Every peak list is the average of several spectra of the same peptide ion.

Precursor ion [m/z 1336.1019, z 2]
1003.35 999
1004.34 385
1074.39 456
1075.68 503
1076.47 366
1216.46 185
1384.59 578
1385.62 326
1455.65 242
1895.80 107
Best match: SSSTASPSAPVEDAPAAAAPTGDAEEER
How sure: fairly high, 90%
Modified residues: none
Peak labels:
1003.35 999 y9
1004.34 385 y9 isotope
1074.39 456 y10
1075.68 503 ?
1076.47 366 ?
1216.46 185 y12 or b13
1384.59 578 y14
1385.62 326 y14 isotope
1455.65 242 y15
1895.80 107 y19

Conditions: Sample: Zea mays. The experiment used HCD for fragmentation. Fragment tolerance: 0.5 m/z.